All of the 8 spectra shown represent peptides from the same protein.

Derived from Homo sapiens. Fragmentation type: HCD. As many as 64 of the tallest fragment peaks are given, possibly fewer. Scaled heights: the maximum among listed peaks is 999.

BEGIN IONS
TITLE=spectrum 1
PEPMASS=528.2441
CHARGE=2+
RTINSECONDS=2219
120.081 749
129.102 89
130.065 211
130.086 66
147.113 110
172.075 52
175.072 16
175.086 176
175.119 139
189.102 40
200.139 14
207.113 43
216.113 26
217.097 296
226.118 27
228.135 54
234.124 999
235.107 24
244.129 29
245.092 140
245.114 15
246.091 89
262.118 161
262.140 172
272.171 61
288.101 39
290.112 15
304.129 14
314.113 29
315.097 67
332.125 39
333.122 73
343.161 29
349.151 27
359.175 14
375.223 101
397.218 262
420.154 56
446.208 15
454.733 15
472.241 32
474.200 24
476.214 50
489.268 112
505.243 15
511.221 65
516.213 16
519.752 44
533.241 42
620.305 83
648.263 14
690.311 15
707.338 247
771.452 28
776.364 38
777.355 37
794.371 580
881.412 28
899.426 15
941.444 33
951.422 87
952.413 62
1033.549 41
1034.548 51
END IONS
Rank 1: NFSSMNLDK
Confidence in the match: confident, 99%
Peak labels: 147.113 y1, 262.140 y2, 375.223 y3, 489.268 y4, 620.305 y5, 707.338 y6, 794.371 y7, 941.444 y8, 262.118 b2, 349.151 b3, 129.102 y1-H2O, 130.086 y1-NH3, 244.129 y2-H2O, 245.114 y2-NH3, 472.241 y4-NH3, 690.311 y6-NH3, 776.364 y7-H2O, 777.355 y7-NH3, 245.092 b2-NH3, 332.125 b3-NH3, 234.124 a2, 175.072 internal SS, 200.139 internal NL-CO, 207.113 internal FS-CO, 217.097 internal FS-H2O, 228.135 internal NL, 235.107 internal FS, 246.091 internal MN, 333.122 internal SMN, 343.161 internal NLD, 359.175 internal MNL, 420.154 internal SSMN, 446.208 internal SMNL, 474.200 internal MNLD, 120.081 immonium F

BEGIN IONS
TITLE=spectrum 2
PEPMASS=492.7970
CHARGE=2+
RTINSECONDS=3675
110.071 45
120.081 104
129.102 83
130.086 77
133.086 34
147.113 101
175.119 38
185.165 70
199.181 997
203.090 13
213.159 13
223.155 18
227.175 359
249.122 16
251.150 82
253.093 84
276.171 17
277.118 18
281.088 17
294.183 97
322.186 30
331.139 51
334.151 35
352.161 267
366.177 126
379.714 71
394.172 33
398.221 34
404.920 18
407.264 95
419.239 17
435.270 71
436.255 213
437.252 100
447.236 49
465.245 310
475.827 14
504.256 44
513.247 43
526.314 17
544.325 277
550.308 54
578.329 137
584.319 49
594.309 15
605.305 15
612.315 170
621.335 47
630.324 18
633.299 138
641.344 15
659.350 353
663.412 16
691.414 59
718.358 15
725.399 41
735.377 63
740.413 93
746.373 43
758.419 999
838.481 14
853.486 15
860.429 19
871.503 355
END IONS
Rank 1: LLVDHLFK
Confidence in the match: confident, 99%
Peak labels: 147.113 y1, 294.183 y2, 407.264 y3, 544.325 y4, 659.350 y5, 758.419 y6, 379.714 y6^2+, 871.503 y7, 436.255 y7^2+, 227.175 b2, 578.329 b5, 691.414 b6, 838.481 b7, 129.102 y1-H2O, 130.086 y1-NH3, 276.171 y2-H2O, 526.314 y4-H2O, 641.344 y5-H2O, 740.413 y6-H2O, 853.486 y7-H2O, 199.181 a2, 185.165 internal LV-CO, 213.159 internal LV, 223.155 internal HL-CO, 251.150 internal HL, 253.093 internal DH, 352.161 internal VDH, 366.177 internal DHL, 398.221 internal HLF, 465.245 internal LVDH, 513.247 internal DHLF, 110.071 immonium H, 120.081 immonium F

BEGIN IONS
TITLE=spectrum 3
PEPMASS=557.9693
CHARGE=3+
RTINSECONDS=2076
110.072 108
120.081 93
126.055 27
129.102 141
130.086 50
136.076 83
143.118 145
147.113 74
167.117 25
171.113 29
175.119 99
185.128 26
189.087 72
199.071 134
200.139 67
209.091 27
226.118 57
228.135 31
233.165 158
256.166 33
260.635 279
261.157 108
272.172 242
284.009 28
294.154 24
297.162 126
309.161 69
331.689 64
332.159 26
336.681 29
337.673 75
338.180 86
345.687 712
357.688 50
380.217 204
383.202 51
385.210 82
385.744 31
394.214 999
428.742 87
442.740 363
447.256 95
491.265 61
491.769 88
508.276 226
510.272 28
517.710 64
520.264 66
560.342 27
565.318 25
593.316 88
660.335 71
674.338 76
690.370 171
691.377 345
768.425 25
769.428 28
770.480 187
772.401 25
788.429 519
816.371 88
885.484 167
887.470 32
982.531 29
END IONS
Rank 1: GIHREPPPPPFSVNK
Confidence in the match: confident, 99%
Peak labels: 147.113 y1, 261.157 y2, 447.256 y4, 691.377 y6, 788.429 y7, 885.484 y8, 982.531 y9, 491.769 y9^2+, 171.113 b2, 593.316 b5, 297.162 b5^2+, 690.370 b6, 345.687 b6^2+, 394.214 b7^2+, 442.740 b8^2+, 491.265 b9^2+, 129.102 y1-H2O, 130.086 y1-NH3, 336.681 b6-H2O^2+, 385.210 b7-H2O^2+, 143.118 a2, 565.318 a5, 332.159 internal PFS, 383.202 internal REP, 520.264 internal HREP, 110.072 immonium H, 120.081 immonium F

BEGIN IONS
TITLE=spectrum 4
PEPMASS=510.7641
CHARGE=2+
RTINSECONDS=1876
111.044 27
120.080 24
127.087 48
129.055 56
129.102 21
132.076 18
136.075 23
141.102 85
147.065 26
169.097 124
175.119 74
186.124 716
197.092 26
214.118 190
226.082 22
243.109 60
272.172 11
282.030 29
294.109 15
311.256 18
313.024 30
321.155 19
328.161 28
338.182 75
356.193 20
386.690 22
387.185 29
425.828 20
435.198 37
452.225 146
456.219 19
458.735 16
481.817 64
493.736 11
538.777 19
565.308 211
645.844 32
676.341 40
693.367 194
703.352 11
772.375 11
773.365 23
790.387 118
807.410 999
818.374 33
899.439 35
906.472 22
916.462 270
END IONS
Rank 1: NVNQLNYR
Confidence in the match: confident, 99%
Peak labels: 175.119 y1, 338.182 y2, 452.225 y3, 565.308 y4, 693.367 y5, 807.410 y6, 906.472 y7, 214.118 b2, 328.161 b3, 456.219 b4, 321.155 y2-NH3, 435.198 y3-NH3, 676.341 y5-NH3, 790.387 y6-NH3, 197.092 b2-NH3, 186.124 a2, 243.109 internal NQ, 356.193 internal NQL, 136.075 immonium Y

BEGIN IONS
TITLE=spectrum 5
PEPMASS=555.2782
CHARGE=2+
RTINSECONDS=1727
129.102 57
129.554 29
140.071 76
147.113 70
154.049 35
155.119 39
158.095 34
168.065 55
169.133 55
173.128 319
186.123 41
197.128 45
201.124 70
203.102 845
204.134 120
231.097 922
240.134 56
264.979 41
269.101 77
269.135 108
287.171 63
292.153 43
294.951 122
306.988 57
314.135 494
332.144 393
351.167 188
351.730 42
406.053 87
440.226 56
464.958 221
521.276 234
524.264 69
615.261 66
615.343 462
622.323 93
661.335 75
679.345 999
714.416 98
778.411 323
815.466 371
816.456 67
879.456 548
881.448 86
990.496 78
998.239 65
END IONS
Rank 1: TETVGTGIM[+15.9949]GK
Confidence in the match: confident, 99%
Peak labels: 147.113 y1, 204.134 y2, 351.167 y3, 521.276 y5, 622.323 y6, 679.345 y7, 778.411 y8, 879.456 y9, 440.226 y9^2+, 231.097 b2, 332.144 b3, 129.102 y1-H2O, 186.123 y2-H2O, 287.171 y3-CH4SO, 615.343 y7-CH4SO, 661.335 y7-H2O, 714.416 y8-CH4SO, 815.466 y9-CH4SO, 990.496 y10-H2O, 314.135 b3-H2O, 203.102 a2, 173.128 internal TV-CO, 201.124 internal TV

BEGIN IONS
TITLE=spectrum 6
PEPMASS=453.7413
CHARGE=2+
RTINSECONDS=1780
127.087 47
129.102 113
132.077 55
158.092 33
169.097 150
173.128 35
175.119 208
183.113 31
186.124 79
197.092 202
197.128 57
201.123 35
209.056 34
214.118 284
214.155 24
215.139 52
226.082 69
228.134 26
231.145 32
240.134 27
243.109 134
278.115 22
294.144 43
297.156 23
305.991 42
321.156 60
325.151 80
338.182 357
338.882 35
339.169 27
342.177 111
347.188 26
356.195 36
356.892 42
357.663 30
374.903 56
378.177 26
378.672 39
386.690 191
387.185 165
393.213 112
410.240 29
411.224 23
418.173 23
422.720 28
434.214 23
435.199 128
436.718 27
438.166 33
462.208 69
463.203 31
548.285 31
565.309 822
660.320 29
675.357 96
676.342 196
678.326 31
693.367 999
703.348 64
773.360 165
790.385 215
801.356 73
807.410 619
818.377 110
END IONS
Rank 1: VNQLNYR
Confidence in the match: confident, 99%
Peak labels: 175.119 y1, 338.182 y2, 565.309 y4, 693.367 y5, 347.188 y5^2+, 807.410 y6, 214.118 b2, 342.177 b3, 158.092 y1-NH3, 321.156 y2-NH3, 434.214 y3-H2O, 435.199 y3-NH3, 548.285 y4-NH3, 676.342 y5-NH3, 790.385 y6-NH3, 197.092 b2-NH3, 325.151 b3-NH3, 186.124 a2, 228.134 internal LN, 243.109 internal NQ, 278.115 internal NY, 356.195 internal NQL

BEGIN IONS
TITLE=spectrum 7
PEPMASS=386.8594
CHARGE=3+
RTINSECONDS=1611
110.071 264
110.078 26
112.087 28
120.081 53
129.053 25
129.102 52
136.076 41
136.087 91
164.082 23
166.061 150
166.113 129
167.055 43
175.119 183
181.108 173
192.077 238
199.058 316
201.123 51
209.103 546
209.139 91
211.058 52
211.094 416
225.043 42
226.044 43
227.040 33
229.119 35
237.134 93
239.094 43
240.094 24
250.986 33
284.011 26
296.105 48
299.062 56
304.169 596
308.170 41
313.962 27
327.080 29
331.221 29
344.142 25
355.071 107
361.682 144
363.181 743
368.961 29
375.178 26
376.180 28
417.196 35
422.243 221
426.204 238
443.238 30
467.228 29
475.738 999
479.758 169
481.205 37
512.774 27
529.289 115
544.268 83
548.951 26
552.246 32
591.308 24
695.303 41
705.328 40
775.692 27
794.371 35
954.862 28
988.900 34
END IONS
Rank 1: AHVEDFERR
Confidence in the match: confident, 99%
Peak labels: 175.119 y1, 331.221 y2, 166.113 y2^2+, 304.169 y4^2+, 361.682 y5^2+, 426.204 y6^2+, 475.738 y7^2+, 544.268 y8^2+, 363.181 y8^3+, 209.103 b2, 308.170 b3, 552.246 b5, 443.238 y3-NH3, 705.328 y5-NH3, 417.196 y6-H2O^2+, 467.228 y7-NH3^2+, 181.108 a2, 201.123 internal VE-CO, 209.139 internal HV-CO, 229.119 internal VE, 237.134 internal HV, 481.205 internal HVED, 110.071 immonium H, 112.087 immonium R-NH3, 120.081 immonium F

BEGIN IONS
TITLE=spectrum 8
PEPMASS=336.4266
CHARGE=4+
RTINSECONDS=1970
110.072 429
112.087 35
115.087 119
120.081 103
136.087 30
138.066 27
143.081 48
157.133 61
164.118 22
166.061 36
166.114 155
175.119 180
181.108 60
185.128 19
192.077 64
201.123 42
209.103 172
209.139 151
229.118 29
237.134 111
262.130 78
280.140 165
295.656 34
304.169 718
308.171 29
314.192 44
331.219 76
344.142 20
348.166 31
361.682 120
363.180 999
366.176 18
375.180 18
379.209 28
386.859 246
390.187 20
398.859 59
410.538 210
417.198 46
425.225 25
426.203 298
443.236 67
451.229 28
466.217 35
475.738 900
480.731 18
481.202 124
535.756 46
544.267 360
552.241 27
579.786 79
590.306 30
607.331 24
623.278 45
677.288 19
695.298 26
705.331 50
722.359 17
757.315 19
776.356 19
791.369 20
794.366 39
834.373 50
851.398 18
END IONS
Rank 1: LAAHVEDFERR
Confidence in the match: confident, 99%
Peak labels: 175.119 y1, 331.219 y2, 166.114 y2^2+, 607.331 y4, 304.169 y4^2+, 722.359 y5, 361.682 y5^2+, 851.398 y6, 426.203 y6^2+, 475.738 y7^2+, 544.267 y8^2+, 363.180 y8^3+, 579.786 y9^2+, 386.859 y9^3+, 410.538 y10^3+, 185.128 b2, 314.192 y2-NH3, 443.236 y3-NH3, 590.306 y4-NH3, 295.656 y4-NH3^2+, 705.331 y5-NH3, 834.373 y6-NH3, 417.198 y6-H2O^2+, 535.756 y8-NH3^2+, 157.133 a2, 115.087 internal AA-CO, 143.081 internal AA, 181.108 internal AH-CO, 201.123 internal VE-CO, 209.103 internal AH, 209.139 internal HV-CO, 229.118 internal VE, 237.134 internal HV, 280.140 internal AAH, 308.171 internal AHV, 344.142 internal VED, 348.166 internal HVE-H2O, 366.176 internal HVE, 379.209 internal AAHV, 481.202 internal HVED, 110.072 immonium H, 112.087 immonium R-NH3, 120.081 immonium F

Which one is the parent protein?
Inositol polyphosphate 5-phosphatase OCRL (OCRL, Q01968).

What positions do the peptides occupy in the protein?
NFSSMNLDK (154-162), GIHREPPPPPFSVNK (172-186), TETVGTGIMGK (341-351), LAAHVEDFERR (376-386), AHVEDFERR (378-386), NVNQLNYR (507-514), VNQLNYR (508-514), LLVDHLFK (740-747).

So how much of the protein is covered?
The covered part amounts to 62 of 901 residues (7%).